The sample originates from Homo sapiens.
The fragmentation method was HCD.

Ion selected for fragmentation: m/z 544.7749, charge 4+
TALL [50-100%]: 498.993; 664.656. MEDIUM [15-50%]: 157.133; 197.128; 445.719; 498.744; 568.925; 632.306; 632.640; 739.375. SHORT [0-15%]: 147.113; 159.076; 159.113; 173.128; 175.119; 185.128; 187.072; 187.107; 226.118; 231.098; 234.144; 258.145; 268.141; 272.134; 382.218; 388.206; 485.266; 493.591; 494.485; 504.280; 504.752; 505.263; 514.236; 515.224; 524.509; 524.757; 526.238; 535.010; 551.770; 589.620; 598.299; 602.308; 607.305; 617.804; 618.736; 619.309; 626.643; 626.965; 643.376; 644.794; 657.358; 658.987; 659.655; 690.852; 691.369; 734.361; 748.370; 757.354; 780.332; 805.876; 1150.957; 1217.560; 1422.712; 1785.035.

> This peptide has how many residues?
It has 19 residues.

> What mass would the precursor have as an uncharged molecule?
Taking the proton mass 1.00728 off the m/z and then multiplying by 4 gives 2175.070 Da.

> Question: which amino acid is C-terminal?
Arginine (R).

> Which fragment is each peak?
y1 +R (175.119) | y4 +LSE (504.280) | y5 +D (619.309) | y6++ +R (388.206) | y7++ +D (445.719) | y11++ (644.794) | y13++ +PQ (757.354) | y14++ +P (805.876) | y15+++ +R (589.620) | y16+++ +Q (632.306) | y17+++ +P (664.656) | y17++++ (498.744) | b2 +AL (185.128) | a2 (157.133) | internal PQR (382.218) | y17++++ isotope (498.993) | y16+++ isotope (632.640)

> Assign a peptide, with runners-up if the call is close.
ALPQRPPQGPEDDRDLSER
Confidence in the match: 0.99
Not ruled out: -